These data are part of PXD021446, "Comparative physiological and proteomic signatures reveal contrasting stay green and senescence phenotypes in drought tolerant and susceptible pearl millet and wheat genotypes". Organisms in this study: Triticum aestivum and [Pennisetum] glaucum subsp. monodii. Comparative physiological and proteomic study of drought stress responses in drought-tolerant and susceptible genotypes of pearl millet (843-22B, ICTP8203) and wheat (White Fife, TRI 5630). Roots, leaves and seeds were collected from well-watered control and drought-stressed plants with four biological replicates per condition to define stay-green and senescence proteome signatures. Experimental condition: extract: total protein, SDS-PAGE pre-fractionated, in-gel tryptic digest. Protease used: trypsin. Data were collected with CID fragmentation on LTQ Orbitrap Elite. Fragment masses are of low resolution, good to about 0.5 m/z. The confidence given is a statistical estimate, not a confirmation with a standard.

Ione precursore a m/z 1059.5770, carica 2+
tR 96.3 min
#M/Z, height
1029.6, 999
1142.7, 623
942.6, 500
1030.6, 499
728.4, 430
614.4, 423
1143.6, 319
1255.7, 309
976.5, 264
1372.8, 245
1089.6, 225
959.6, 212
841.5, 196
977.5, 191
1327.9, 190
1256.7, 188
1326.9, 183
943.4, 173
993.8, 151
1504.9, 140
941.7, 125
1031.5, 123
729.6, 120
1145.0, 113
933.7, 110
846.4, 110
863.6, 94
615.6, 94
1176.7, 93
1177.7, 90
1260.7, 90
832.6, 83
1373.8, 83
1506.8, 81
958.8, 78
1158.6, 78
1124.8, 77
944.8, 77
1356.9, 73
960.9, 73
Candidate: ISQYEK[+43.0058]AILSTINPELQK 90%
Modifications: carbamylation on K6 | Molecular formula: C94H156N24O31 | Precursor mass error: +1.2 ppm | Bond coverage: 7 of 17 | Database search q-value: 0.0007 | Residues whose order the peaks leave open: I1-A7, P14-K18
Peak annotations: y5 614.4; y6 728.4; y7 841.5; y8 942.6; y9 1029.6; y10 1142.7; y11 1255.7; b7 863.6; b8 976.5; b9 1089.6; b10 1176.7; b13 1504.9; y10-H2O 1124.8; b7-NH3 846.4; b10-H2O 1158.6; b11-NH3 1260.7; b12-H2O 1372.8; b8-NH3 or y16(2+) 959.6; y5 isotope 615.6; y6 isotope 729.6; y8 isotope 943.4; b8 isotope 977.5; y9 isotope 1030.6; y10 isotope 1143.6; y11 isotope 1256.7; b12-H2O isotope 1373.8